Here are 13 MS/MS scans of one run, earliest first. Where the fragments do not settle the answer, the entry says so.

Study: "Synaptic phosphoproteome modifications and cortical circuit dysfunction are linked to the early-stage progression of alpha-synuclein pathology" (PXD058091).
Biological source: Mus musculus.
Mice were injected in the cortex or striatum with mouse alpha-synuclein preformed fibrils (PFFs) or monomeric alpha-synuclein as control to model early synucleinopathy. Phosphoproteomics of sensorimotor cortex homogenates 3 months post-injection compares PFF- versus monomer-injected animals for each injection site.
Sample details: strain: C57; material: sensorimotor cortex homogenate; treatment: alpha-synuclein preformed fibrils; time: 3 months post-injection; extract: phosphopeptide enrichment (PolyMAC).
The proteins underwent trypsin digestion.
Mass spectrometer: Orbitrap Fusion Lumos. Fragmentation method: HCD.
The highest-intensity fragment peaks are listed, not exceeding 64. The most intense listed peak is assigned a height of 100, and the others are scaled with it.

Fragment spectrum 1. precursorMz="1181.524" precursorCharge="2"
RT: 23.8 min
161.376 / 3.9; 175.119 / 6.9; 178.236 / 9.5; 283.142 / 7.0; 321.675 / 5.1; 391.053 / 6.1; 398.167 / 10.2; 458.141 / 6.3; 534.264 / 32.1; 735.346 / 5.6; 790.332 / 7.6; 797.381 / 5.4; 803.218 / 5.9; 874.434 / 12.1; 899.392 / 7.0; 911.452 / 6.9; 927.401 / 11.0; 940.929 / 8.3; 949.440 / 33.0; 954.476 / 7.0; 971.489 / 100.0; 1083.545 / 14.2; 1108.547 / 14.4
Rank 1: SDFDPGQDTYQHPPKDSSGQR
ID confidence: probable
Modified residues: none | Cleavages seen: 6 of 20 | Protein match: Aconitate hydratase, mitochondrial (Aco2, Q99KI0) | Order not shown by the fragments: S1-D4, P5-Q11, P14-D16, S17-Q20
Labelled peaks:
175.119 → y1
283.142 → int. PGQ
398.167 → int. DPGQ
534.264 → y5
874.434 → y8
940.929 → y17-17^2
949.440 → y17^2
971.489 → y9
1108.547 → y10

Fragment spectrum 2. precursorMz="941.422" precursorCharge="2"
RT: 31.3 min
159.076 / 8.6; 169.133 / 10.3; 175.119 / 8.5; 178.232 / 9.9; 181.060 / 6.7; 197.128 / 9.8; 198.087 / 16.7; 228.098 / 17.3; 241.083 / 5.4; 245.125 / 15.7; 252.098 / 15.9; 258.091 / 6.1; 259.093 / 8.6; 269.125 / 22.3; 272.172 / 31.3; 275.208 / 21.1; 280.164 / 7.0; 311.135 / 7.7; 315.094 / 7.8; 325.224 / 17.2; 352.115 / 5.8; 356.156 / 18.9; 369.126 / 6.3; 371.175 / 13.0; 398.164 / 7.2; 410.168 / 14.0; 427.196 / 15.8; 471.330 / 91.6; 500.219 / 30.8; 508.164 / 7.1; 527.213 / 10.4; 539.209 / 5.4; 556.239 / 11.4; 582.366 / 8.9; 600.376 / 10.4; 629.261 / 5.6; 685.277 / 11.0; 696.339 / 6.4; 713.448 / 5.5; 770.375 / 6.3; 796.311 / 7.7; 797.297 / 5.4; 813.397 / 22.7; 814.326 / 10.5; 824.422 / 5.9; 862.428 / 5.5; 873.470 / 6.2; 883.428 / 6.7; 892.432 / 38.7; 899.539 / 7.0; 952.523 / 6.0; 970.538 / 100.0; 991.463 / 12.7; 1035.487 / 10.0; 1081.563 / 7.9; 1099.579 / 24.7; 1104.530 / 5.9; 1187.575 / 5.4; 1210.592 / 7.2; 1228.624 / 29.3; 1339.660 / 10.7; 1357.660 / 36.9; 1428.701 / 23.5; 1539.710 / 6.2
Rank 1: SAS[Phospho]QAEEEPC[Carbamidomethyl]LEPVKK
ID confidence: confident
Modified residues: phosphorylation on S3 and carbamidomethylation on C10 | Cleavages seen: 10 of 15 | Protein match: Voltage-dependent L-type calcium channel subunit beta-2 (Cacnb2, Q8CC27) | Order not shown by the fragments: S1-A2, S3-Q4, P9-C10, P13-V14
Labelled peaks:
159.076 → b2
169.133 → int. PV-28
197.128 → int. PV
228.098 → b3-98
241.083 → int. EE-18
258.091 → int. PC[Carbamidomethyl]
259.093 → int. EE
275.208 → y2
325.224 → int. PVK
356.156 → b4-98
371.175 → int. PC[Carbamidomethyl]L
427.196 → b5-98
471.330 → y4
500.219 → int. EPC[Carbamidomethyl]L
556.239 → b6-98
582.366 → y5-18
600.376 → y5
685.277 → b7-98
696.339 → int. PC[Carbamidomethyl]LEPV
713.448 → y6
770.375 → y13-17^2
813.397 → y14-98^2
814.326 → b8-98
892.432 → precursor-98^2
952.523 → y8-18
970.538 → y8
1081.563 → y9-18
1099.579 → y9
1228.624 → y10
1339.660 → y11-18
1357.660 → y11
1428.701 → y12

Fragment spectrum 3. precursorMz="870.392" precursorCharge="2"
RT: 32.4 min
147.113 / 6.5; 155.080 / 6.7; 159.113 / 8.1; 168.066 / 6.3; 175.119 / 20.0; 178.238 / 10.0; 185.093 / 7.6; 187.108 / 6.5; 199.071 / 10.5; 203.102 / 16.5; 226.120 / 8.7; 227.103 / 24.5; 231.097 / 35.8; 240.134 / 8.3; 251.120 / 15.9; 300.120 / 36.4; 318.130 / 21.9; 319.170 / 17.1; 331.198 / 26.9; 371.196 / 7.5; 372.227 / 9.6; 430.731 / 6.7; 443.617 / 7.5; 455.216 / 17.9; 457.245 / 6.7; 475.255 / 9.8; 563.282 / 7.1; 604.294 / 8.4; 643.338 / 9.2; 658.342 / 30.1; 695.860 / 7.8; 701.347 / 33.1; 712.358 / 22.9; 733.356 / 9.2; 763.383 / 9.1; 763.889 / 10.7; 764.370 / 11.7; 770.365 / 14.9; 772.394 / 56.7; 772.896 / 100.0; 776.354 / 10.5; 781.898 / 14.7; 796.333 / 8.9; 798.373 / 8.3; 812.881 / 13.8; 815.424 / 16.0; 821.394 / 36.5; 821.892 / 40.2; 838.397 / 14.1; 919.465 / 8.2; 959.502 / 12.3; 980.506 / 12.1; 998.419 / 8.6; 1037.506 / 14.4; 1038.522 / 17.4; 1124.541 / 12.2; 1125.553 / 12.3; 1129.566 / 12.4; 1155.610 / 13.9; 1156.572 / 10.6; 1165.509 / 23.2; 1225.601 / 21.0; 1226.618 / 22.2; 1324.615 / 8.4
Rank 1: TESVTSGPLS[Phospho]PEGSPSK
ID confidence: confident
Modified residues: phosphorylation on S10 | Cleavages seen: 7 of 16 | Protein match: Beta-adducin (Add2, Q9QYB8) | Order not shown by the fragments: T1-E2, V4-S10, G13-S14, P15-S16
Labelled peaks:
147.113 → y1
203.102 → a2
231.097 → b2
300.120 → b3-18
318.130 → b3
331.198 → y3
457.245 → y5-18
475.255 → y5
604.294 → y6
701.347 → y7
770.365 → y8-98
980.506 → y10-98
1225.601 → y13-98

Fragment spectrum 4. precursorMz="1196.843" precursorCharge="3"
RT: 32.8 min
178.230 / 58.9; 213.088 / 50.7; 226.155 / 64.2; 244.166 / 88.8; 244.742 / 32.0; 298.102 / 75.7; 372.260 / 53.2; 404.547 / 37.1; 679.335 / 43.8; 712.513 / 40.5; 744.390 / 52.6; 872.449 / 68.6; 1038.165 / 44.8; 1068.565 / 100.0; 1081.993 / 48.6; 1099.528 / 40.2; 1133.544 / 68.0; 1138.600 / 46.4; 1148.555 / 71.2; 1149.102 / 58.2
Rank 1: EGETQSGTFEHESQSDFQNSQS[Phospho]PVQEQDKPK
ID confidence: unlikely
Other contenders: EGETQS[Phospho]GTFEHESQSDFQNSQSPVQEQDKPK (unlikely); EGETQSGTFEHESQSDFQNS[Phospho]QSPVQEQDKPK (unlikely)
Too few site-determining ions to place the modification firmly.
Labelled peaks for the leading candidate:
226.155 → y2-18
244.166 → y2
298.102 → b3-18
372.260 → y3
744.390 → y6
872.449 → y7
1068.565 → y9

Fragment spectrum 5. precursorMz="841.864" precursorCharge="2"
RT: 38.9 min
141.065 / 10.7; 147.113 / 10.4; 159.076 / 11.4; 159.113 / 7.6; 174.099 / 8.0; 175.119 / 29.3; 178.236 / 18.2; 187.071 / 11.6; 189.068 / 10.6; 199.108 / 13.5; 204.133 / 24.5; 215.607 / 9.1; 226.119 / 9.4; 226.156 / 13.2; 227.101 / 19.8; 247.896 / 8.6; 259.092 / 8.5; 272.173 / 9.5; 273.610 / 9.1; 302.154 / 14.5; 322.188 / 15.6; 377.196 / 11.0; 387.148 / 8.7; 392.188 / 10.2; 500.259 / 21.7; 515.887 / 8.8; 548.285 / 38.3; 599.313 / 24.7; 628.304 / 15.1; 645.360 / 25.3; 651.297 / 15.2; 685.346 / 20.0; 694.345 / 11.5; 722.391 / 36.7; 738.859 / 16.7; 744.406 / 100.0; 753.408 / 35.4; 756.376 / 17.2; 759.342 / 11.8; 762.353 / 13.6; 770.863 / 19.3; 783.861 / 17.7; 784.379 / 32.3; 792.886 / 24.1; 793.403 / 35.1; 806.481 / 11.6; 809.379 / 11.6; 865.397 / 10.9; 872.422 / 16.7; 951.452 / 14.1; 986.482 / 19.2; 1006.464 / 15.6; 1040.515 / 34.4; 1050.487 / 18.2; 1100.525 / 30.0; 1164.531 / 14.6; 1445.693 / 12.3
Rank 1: TS[Phospho]IHNFM[Oxidation]AHPEFR
ID confidence: possible
Other contenders: T[Phospho]SIHNFM[Oxidation]AHPEFR (possible)
Too few site-determining ions to place the modification firmly.
Protein match: Plasma membrane calcium-transporting ATPase 2 (Atp2b2, Q9R0K7)
Labelled peaks for the leading candidate:
175.119 → y1
322.188 → y2
548.285 → y4
651.297 → y10^2
685.346 → y5
756.376 → y6
792.886 → precursor-98^2
986.482 → y8-64
1050.487 → y8
1100.525 → y9-64
1164.531 → y9

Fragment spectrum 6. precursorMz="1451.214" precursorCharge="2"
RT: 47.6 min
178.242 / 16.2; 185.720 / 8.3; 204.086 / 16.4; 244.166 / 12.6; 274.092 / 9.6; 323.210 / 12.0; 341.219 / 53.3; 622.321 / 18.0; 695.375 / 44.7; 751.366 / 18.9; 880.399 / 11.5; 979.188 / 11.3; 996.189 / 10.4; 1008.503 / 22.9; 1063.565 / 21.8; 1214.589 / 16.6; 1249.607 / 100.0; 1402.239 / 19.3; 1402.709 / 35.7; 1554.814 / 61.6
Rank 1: HLEELEEKSAT[Phospho]PPPAEPASLPQEPPK
ID confidence: likely
Other contenders: HLEELEEKS[Phospho]ATPPPAEPASLPQEPPK (unlikely)
Too few site-determining ions to place the modification firmly.
Protein match: Ras GTPase-activating protein-binding protein 2 (G3bp2, P97379)
Labelled peaks for the leading candidate:
244.166 → y2
323.210 → y3-18
341.219 → y3
622.321 → b5
695.375 → y6
751.366 → b6
880.399 → b7
1008.503 → b8
1063.565 → y10
1249.607 → b11-98
1554.814 → y15

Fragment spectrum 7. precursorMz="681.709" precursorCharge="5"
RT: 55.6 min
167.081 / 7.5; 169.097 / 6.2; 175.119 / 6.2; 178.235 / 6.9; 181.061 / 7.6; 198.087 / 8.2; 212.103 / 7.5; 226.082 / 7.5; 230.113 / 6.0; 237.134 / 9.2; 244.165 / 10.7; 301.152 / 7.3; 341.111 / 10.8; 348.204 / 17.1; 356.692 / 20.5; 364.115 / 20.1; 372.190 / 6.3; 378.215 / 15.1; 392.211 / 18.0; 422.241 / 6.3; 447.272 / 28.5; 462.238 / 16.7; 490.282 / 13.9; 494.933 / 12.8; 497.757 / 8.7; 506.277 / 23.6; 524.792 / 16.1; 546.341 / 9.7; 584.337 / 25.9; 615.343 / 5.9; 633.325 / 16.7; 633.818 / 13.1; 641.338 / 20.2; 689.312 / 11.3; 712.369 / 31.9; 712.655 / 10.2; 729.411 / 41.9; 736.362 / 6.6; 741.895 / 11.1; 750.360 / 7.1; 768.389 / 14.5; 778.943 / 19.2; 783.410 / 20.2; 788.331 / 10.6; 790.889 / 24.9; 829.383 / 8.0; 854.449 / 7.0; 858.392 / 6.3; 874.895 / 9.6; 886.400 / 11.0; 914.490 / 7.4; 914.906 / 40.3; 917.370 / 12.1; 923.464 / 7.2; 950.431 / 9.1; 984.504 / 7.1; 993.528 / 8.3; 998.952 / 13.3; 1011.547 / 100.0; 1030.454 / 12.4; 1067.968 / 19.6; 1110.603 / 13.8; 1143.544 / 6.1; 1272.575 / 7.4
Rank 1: RPAASSAAAAS[Phospho]AAASSPAGGGGEAQELLEHC[Carbamidomethyl]GVC[Carbamidomethyl]R
ID confidence: probable
Modified residues: phosphorylation on S11, carbamidomethylation on C31 and carbamidomethylation on C34 | Cleavages seen: 15 of 34 | Protein match: Transcription intermediary factor 1-beta (Trim28, Q62318) | Order not shown by the fragments: R1-A7, S11-S16, G22-Q25, H30-C34
Labelled peaks:
175.119 → y1
212.103 → int. AAS-18
230.113 → int. AAS
237.134 → b2-17
301.152 → int. SAAA
356.692 → b8^2
392.211 → b9^2
462.238 → b11-98^2
497.757 → b12-98^2
641.338 → b7
712.369 → b8
768.389 → b19-98^2
783.410 → b9
788.331 → y6
829.383 → y14^2
854.449 → b10
886.400 → y16^2
914.906 → y17^2
917.370 → y7
923.464 → b11-98
950.431 → y18^2
998.952 → y19^2
1030.454 → y8
1143.544 → y9
1272.575 → y10

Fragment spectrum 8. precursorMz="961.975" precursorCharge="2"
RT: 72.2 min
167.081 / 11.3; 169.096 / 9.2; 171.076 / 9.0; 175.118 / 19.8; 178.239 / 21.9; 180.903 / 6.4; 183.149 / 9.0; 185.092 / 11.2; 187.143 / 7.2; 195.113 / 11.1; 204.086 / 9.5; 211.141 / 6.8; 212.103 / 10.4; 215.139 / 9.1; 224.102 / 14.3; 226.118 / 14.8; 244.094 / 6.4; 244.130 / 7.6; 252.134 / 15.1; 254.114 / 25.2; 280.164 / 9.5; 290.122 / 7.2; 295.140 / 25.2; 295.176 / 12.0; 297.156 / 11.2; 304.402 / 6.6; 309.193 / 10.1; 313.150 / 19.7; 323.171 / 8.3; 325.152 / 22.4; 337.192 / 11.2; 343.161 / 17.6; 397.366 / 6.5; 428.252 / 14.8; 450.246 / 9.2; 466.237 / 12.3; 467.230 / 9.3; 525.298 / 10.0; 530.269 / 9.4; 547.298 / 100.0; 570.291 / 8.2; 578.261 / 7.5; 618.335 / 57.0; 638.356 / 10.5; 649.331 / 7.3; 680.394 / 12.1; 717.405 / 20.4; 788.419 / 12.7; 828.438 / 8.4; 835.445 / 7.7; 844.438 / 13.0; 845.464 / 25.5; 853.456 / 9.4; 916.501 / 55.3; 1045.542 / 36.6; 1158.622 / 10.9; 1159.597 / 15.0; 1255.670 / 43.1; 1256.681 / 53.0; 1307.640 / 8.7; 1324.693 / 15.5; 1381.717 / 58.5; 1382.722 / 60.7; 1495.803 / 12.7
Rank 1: AASTLGS[Phospho]PLEAQVAPGFAR
ID confidence: confident
Modified residues: phosphorylation on S7 | Cleavages seen: 10 of 18 | Protein match: Brain-enriched guanylate kinase-associated protein (Begain, Q68EF6) | Order not shown by the fragments: A1-S7, G16-A18
Labelled peaks:
169.096 → int. AP
175.118 → y1
187.143 → int. TL-28
212.103 → b3-18
215.139 → int. TL
226.118 → int. APG
313.150 → b4-18
450.246 → y4
530.269 → y5-17
547.298 → y5
570.291 → b7-98
618.335 → y6
717.405 → y7
828.438 → y8-17
845.464 → y8
916.501 → y9
1045.542 → y10
1158.622 → y11
1255.670 → y12
1256.681 → y12+i
1324.693 → y13-98
1381.717 → y14-98
1382.722 → y14-98+i

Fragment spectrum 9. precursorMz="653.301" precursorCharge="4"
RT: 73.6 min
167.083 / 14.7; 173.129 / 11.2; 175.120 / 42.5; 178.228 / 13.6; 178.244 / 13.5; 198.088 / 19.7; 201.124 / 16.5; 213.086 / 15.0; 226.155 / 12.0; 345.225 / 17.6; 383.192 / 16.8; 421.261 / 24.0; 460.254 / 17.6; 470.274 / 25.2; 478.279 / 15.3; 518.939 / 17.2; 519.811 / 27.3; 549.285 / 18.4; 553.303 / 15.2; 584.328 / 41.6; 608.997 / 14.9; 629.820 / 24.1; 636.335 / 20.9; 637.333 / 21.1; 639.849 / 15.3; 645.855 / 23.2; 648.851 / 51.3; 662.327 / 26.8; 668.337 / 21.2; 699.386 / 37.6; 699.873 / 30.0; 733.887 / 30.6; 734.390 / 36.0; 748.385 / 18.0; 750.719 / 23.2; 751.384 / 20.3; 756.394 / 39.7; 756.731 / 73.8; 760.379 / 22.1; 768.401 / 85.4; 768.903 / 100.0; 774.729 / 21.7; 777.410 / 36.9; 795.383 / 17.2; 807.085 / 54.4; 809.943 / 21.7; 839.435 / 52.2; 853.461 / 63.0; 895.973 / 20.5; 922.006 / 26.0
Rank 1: GLLHGWS[Phospho]QSS[Phospho]TEEVPRDVVPTR
ID confidence: possible
Other contenders: GLLHGWSQS[Phospho]S[Phospho]TEEVPRDVVPTR (unlikely); GLLHGWS[Phospho]QS[Phospho]STEEVPRDVVPTR (unlikely); GLLHGWS[Phospho]QSST[Phospho]EEVPRDVVPTR (unlikely)
Too few site-determining ions to place the modification firmly.
Protein match: Sorbin and SH3 domain-containing protein 2 (Sorbs2, Q3UTJ2)
Labelled peaks for the leading candidate:
175.120 → y1
421.261 → b4
470.274 → y8^2
478.279 → b5
519.811 → y9^2
584.328 → y10^2
639.849 → y11-18^2
648.851 → y11^2
699.386 → y12^2
733.887 → y13-98^2
734.390 → y13-98^2+i
777.410 → y14-98^2

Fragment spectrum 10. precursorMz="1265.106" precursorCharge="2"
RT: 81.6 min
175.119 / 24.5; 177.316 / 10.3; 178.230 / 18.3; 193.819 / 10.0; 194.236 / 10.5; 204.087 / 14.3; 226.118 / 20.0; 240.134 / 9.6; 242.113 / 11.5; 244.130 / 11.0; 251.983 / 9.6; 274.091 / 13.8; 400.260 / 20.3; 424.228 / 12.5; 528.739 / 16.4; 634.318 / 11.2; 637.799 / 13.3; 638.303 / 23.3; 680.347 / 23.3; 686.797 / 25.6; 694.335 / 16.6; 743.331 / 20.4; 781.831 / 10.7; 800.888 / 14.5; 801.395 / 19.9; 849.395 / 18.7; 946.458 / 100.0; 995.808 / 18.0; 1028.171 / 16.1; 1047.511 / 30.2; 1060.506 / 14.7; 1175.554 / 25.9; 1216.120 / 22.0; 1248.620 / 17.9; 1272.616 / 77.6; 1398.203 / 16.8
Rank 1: EGPSPVAPNPTAGVDSMAREEVYR
ID confidence: probable
Modified residues: none | Cleavages seen: 6 of 23 | Protein match: Epidermal growth factor-like protein 7 (Egfl7, Q9QXT5) | Order not shown by the fragments: E1-A7, P8-N9, A12-G13, V14-Y23
Labelled peaks:
175.119 → y1
242.113 → int. GPS
638.303 → b7
849.395 → b9
946.458 → b10
1047.511 → b11
1175.554 → b13

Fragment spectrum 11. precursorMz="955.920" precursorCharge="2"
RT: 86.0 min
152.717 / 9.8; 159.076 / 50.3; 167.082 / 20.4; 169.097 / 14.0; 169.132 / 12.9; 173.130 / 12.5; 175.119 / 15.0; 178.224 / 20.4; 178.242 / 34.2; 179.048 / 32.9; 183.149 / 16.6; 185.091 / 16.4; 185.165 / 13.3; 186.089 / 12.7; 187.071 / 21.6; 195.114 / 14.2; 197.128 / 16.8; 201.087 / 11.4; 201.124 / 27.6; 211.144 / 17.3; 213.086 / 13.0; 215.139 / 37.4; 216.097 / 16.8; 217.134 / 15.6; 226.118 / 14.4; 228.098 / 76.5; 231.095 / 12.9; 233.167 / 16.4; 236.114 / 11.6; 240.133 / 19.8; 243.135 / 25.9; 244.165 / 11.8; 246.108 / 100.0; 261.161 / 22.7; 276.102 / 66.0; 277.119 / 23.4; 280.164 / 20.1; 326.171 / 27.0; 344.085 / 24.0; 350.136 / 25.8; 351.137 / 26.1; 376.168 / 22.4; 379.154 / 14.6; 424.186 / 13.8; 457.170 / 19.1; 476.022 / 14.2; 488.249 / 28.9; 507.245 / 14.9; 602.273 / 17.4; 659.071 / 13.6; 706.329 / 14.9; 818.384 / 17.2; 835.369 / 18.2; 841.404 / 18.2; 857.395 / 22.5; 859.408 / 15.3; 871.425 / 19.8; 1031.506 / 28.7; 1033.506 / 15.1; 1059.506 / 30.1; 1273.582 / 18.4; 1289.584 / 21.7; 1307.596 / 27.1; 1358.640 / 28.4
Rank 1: ELTEEKETAFEFLSS[Phospho]A
ID confidence: likely
Other contenders: ELTEEKETAFEFLS[Phospho]SA (unlikely)
Too few site-determining ions to place the modification firmly.
Protein match: Malate dehydrogenase, cytoplasmic (Mdh1, P14152)
Labelled peaks for the leading candidate:
159.076 → y2-98
215.139 → a2
243.135 → b2
246.108 → y3-98
326.171 → b3-18
344.085 → y3
424.186 → int. FEF
457.170 → y4
507.245 → b9-18^2
602.273 → b5
841.404 → b7-18
859.408 → b7
1031.506 → b9
1289.584 → b11-18
1307.596 → b11

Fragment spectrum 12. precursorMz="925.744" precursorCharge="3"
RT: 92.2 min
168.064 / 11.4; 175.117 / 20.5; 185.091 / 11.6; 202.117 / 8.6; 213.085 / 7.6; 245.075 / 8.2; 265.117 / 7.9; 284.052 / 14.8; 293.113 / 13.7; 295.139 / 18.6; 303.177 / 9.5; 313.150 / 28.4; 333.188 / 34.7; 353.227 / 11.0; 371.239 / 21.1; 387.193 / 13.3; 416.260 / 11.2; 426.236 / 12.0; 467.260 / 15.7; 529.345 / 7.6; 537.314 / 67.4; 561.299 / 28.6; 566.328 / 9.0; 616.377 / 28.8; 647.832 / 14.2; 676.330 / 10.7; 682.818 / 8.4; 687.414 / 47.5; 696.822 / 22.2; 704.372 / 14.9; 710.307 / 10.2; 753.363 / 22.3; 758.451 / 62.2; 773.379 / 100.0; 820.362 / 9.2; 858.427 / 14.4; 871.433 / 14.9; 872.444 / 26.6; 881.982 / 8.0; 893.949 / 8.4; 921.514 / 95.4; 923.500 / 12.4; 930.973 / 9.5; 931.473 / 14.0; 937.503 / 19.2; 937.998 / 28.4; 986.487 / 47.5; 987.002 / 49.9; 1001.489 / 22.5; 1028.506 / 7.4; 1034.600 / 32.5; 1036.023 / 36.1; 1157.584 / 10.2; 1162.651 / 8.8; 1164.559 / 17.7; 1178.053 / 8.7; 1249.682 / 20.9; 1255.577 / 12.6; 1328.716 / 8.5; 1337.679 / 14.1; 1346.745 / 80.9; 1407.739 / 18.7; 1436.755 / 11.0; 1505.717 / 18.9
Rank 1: GLPSNNS[Phospho]LDFLDEEYEVPDLDGTR
ID confidence: possible
Other contenders: GLPS[Phospho]NNSLDFLDEEYEVPDLDGTR (unlikely)
Too few site-determining ions to place the modification firmly.
Labelled peaks for the leading candidate:
175.117 → y1
333.188 → y3
387.193 → y7^2
561.299 → y5
676.330 → y6
773.379 → y7
872.444 → y8
1001.489 → y9
1164.559 → y10

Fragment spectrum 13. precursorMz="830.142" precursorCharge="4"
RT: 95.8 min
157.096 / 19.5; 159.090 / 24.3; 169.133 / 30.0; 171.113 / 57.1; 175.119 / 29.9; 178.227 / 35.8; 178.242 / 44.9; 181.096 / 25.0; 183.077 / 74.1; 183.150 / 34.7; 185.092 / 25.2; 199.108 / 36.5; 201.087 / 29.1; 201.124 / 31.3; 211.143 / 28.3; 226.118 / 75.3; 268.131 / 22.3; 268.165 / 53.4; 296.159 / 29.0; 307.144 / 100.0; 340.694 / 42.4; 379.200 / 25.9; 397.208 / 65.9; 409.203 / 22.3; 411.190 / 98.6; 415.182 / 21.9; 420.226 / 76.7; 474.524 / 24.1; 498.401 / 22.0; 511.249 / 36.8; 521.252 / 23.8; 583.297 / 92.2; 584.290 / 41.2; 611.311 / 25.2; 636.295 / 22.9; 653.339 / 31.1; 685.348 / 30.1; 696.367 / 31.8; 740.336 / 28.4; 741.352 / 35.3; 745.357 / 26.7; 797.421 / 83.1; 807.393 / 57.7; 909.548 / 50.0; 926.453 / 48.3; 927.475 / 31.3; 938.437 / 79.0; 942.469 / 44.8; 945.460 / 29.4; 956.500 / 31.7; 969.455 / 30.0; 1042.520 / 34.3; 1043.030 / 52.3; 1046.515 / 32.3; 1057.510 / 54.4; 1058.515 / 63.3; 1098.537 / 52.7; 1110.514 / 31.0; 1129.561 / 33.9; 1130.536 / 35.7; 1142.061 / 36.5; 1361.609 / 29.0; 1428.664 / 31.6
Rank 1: [Acetyl]-SALT[Phospho]PPTDMPTPTTDKITQAAMETIYLC[Carbamidomethyl]K
ID confidence: likely
Other contenders: [Acetyl]-S[Phospho]ALTPPTDMPTPTTDKITQAAMETIYLC[Carbamidomethyl]K (unlikely)
Too few site-determining ions to place the modification firmly.
Labelled peaks for the leading candidate:
183.077 → b2-18
201.087 → b2
296.159 → b3-18
307.144 → y2
397.208 → b4-98
415.182 → int. PTTD
420.226 → y3
583.297 → y4
696.367 → y5
797.421 → y6
807.393 → b8-98
926.453 → y7
938.437 → b9-98
1042.520 → y18^2
1043.030 → y18^2+i
1046.515 → b20-98^2
1057.510 → y8
1058.515 → y8+i
1110.514 → y9-18
1428.664 → y12